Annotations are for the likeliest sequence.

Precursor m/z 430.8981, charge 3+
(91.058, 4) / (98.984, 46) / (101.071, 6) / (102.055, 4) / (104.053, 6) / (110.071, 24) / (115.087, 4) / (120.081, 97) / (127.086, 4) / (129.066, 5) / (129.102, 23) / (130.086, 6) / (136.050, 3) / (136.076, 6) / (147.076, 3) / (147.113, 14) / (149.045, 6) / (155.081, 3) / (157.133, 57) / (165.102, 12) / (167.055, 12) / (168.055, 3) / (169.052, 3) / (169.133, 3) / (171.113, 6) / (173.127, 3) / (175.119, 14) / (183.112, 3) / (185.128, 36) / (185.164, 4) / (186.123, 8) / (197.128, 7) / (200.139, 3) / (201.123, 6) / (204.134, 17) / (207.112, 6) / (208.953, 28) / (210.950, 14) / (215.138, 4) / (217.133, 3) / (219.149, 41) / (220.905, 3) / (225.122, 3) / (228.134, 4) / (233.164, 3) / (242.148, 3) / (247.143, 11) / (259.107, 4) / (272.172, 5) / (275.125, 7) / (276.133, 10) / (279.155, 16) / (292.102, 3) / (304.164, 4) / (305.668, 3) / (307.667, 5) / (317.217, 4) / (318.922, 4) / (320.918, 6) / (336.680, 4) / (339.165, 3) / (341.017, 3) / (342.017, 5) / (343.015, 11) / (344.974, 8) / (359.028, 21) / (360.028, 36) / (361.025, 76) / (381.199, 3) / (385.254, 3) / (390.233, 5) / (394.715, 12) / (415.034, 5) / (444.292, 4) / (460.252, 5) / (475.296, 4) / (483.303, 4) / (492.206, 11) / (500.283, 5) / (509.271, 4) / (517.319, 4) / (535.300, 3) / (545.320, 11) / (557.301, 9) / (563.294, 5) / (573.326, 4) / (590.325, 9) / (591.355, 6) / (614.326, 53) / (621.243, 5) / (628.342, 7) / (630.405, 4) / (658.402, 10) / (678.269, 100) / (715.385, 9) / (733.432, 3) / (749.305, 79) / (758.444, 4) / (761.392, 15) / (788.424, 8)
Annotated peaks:
- y1 +K, 147.113
- y4 +TAR, 475.296
- y5 +D, 590.325
- y7 +PT, 788.424
- y7^2+, 394.715
- b2 +FQ, 276.133
- y1-H2O, 129.102
- y1-NH3, 130.086
- b2-NH3, 259.107
- immonium Q, 101.071
- immonium F, 120.081
Sequence: FQLNPTDTARK
Posterior probability: 0.90
Monoisotopic mass: 1289.6728 Da
Precursor mass error: -0.3 ppm
Share of listed intensity explained: 16%
Backbone bonds with an ion: 5 of 10
From protein: Cytosolic iron-sulfur assembly component 3 (CIAO3, Q9H6Q4)
Location: 128-138
Species: Homo sapiens
Precursor neutral mass: 1289.672 Da
Another precursor seems to contribute: VFGPGVER (2+, m/z 430.73): y1 175.119, b2 247.143, b3 304.164, y4 460.252, y5 557.301, y6 614.326, y7 761.392

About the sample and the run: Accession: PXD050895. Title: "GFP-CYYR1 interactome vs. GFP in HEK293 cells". Organism(s): Homo sapiens. Conditions of this sample: strain: HEK293; material: cell lysate; extract: GFP-Trap affinity pull-down. The proteins underwent trypsin digestion. Setup: Q Exactive HF-X, HCD.